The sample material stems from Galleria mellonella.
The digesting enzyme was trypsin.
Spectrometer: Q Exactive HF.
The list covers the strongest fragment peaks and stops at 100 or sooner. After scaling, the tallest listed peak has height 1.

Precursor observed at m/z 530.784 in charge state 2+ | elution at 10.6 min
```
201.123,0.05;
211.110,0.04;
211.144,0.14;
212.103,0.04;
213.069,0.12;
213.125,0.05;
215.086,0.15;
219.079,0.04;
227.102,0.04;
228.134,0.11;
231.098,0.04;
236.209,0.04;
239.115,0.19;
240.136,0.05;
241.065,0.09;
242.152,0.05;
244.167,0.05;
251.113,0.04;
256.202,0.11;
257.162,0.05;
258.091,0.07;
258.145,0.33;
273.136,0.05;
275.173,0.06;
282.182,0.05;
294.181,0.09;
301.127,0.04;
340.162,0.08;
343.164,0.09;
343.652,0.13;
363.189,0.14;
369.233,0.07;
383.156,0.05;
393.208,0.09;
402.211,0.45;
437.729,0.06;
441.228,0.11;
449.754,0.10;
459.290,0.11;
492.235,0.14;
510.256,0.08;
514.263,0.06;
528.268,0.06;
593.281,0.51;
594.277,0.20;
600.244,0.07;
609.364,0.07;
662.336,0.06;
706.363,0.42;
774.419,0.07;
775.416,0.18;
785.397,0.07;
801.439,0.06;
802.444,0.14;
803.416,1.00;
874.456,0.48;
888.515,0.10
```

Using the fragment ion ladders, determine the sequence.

Precursor m/z 530.784, charge 2+, neutral mass 1059.553 Da.

In the y series, reading runs from the C-terminus and begins at water plus a proton (19.018):
y? 363.189: +344.171 = an open gap
y? 492.235: +129.046 = E
y? 593.281: +101.046 = T
y? 706.363: +113.082 = L/I
y? 803.416: +97.053 = P
y? 874.456: +71.040 = A
Between the last y ion and the whole peptide (MH+): 186.10 = a mass that would fit S + V

b ions in order from the N-terminus, measured from a proton (1.007):
b? 258.145: +257.138 = a mass that would fit E + K, or R + T
b? 785.397: +527.252 = an open gap
Gap from the last b ion to MH+ - H2O: 257.15 = a mass that would fit E + K, or R + T

The complement of y 363.189 lies 87.02 from b 785.397: S

That gives {186.10}APLTES{257.15}; these steps do not settle the rest. I and L are not distinguished.

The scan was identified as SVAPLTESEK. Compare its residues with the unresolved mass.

186.10 = SV (calculated 186.100)
257.15 = EK (calculated 257.138)
Calculated mass 1059.545 Da; observed 1059.553 Da.

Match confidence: high, 99%
Annotated peaks: {"int(PL)": 211.14, "int(TE)": 231.10, "b3-H2O": 240.14, "b3": 258.15, "int(APL)": 282.18, "y3": 363.19, "y7-H2O^2": 393.21, "y7^2": 402.21, "y8^2": 437.73, "y4": 492.24, "int(PLTES)": 528.27, "y5": 593.28, "y6": 706.36, "b8": 785.40, "y7": 803.42, "y8": 874.46}